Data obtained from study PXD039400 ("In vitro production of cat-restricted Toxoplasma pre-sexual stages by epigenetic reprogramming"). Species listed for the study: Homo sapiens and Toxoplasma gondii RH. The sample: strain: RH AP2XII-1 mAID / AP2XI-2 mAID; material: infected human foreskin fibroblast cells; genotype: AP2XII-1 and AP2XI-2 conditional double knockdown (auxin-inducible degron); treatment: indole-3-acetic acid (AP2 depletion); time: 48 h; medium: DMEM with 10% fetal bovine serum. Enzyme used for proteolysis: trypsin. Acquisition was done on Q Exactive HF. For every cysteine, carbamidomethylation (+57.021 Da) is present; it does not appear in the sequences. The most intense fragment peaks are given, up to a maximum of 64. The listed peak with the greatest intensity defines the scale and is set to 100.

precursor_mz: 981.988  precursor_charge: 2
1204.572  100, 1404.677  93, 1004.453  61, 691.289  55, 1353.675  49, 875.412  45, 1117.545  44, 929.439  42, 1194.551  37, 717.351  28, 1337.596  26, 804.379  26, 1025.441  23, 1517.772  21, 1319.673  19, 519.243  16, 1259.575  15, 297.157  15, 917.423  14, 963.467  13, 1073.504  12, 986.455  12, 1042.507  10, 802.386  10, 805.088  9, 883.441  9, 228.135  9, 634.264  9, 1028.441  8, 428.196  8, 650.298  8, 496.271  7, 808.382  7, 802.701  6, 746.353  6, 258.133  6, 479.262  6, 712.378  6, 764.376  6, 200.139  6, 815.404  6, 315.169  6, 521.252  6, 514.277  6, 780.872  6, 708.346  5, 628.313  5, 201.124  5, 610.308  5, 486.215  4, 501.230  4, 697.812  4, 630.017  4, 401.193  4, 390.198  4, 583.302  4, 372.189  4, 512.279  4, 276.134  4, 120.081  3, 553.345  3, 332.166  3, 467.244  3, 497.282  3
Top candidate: NLSMLSLSLEALGDEQDK (99%)
Modifications: none; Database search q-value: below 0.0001; Precursor neutral mass: 1961.961 Da; Order not fixed by the main ion series: N1-L2, S6-L7, Q16-K18
Fragment assignments: 200.139 -> a2 | 201.124 -> int(LS) | 228.135 -> b2 | 297.157 -> b3-H2O | 315.169 -> b3 | 332.166 -> int(LSM) | 372.189 -> y3-H2O | 390.198 -> y3 | 428.196 -> b4-H2O | 501.230 -> y4-H2O | 519.243 -> y4 | 628.313 -> b6-H2O | 634.264 -> y5 | 691.289 -> y6 | 804.379 -> y7 | 875.412 -> y8 | 986.455 -> y9-H2O | 1004.453 -> y9 | 1117.545 -> y10 | 1204.572 -> y11 | 1404.677 -> y13 | 1517.772 -> y14